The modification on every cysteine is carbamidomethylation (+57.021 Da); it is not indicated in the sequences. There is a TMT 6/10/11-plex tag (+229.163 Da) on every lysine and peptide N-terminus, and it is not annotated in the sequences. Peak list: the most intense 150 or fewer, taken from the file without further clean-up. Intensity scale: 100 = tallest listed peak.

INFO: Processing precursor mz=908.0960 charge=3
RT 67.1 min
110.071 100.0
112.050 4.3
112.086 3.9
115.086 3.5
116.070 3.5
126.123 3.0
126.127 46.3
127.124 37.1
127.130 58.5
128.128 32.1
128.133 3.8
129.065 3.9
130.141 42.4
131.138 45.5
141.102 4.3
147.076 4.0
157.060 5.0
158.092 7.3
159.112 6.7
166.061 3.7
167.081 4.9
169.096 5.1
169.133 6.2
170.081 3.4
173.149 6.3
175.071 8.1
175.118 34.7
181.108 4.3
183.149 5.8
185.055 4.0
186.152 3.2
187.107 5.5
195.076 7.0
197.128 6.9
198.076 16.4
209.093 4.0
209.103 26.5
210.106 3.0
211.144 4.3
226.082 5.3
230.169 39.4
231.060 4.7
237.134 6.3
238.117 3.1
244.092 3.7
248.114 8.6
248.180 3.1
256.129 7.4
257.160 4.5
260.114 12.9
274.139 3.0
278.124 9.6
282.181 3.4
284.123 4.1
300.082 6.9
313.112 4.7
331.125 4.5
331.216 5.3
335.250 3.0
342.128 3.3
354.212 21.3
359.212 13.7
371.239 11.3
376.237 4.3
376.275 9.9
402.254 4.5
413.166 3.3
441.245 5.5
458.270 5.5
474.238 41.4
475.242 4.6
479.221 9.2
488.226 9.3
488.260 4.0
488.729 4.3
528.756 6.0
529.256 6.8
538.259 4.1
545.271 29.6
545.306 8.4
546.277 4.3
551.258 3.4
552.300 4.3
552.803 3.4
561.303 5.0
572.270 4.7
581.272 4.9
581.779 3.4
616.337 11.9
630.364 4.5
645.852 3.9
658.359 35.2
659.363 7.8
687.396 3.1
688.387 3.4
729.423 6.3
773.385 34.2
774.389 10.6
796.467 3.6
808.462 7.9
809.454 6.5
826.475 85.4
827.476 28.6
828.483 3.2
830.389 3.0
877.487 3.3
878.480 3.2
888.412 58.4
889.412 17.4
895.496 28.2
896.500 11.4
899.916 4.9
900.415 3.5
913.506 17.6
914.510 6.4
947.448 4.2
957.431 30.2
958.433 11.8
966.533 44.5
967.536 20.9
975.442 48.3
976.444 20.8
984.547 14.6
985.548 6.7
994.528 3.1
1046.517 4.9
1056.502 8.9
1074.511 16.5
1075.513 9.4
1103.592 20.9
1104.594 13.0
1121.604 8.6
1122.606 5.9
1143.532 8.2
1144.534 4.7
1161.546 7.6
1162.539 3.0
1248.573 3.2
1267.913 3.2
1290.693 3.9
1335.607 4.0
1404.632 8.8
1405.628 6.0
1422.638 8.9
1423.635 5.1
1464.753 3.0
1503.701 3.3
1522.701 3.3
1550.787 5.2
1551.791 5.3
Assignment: EDALDDSVSSSSVHAS[Phospho]PLASSPVR (confidence 0.55); EDALDDSVSSSS[Phospho]VHASPLASSPVR (confidence 0.35); EDALDDSVSSS[Phospho]SVHASPLASSPVR (confidence 0.05)
Measured neutral mass: 2721.266 Da
Assigned peaks (first sequence):
- imm. H, 110.071
- imm. R-NH3, 112.086
- reporter ion, 126.123
- reporter ion, 126.127
- reporter ion, 127.124
- reporter ion, 127.130
- reporter ion, 128.128
- reporter ion, 128.133
- reporter ion, 130.141
- reporter ion, 131.138
- internal SS-CO, 147.076
- internal SS-H2O, 157.060
- y1-NH3, 158.092
- internal SV-CO, 159.112
- internal SV-H2O, 169.096
- internal PV-CO, 169.133
- internal SS, 175.071
- y1, 175.118
- internal HA-CO, 181.108
- internal PL-CO, 183.149
- internal SV, 187.107
- internal PV, 197.128
- internal HA, 209.103
- internal HA+i, 210.106
- internal PL, 211.144
- intact tag, 230.169
- internal DD, 231.060
- internal VH, 237.134
- internal SVS-H2O, 256.129
- y2-NH3, 257.160
- internal SVS, 274.139
- internal PLA, 282.181
- a1, 331.216
- y3-NH3, 354.212
- b1, 359.212
- y3, 371.239
- y4-NH3, 441.245
- y4, 458.270
- b2, 474.238
- b2+i, 475.242
- b3, 545.271
- y5, 545.306
- b3+i, 546.277
- y11-H3PO4(2+), 552.300
- y11-H3PO4(2+)+i, 552.803
- y6, 616.337
- a4, 630.364
- b4, 658.359
- b4+i, 659.363
- y7, 729.423
- b5, 773.385
- b5+i, 774.389
- y8-H2O, 808.462
- y8-NH3, 809.454
- y8, 826.475
- y8+i, 827.476
- y8+2i, 828.483
- b6, 888.412
- b6+i, 889.412
- y9-H3PO4, 895.496
- y9-H3PO4+i, 896.500
- b16-H3PO4(2+), 899.916
- b16-H3PO4(2+)+i, 900.415
- a7, 947.448
- b7-H2O, 957.431
- b7-H2O+i, 958.433
- y10-H3PO4, 966.533
- y10-H3PO4+i, 967.536
- b7, 975.442
- b7+i, 976.444
- a8, 1046.517
- b8-H2O, 1056.502
- b8, 1074.511
- b8+i, 1075.513
- y11-H3PO4, 1103.592
- y11-H3PO4+i, 1104.594
- b9-H2O, 1143.532
- b9-H2O+i, 1144.534
- b9, 1161.546
- b9+i, 1162.539
- b10, 1248.573
- b11, 1335.607
- b12-H2O, 1404.632
- b12-H2O+i, 1405.628
- b12, 1422.638
- b12+i, 1423.635
- b13-H2O, 1503.701
- y16-H3PO4, 1550.787
- y16-H3PO4+i, 1551.791

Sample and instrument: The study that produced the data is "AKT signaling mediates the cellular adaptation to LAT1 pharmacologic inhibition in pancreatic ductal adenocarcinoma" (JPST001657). The analysed material came from Homo sapiens. Proteins were subjected to digestion with trypsin. These spectra were measured on Q Exactive.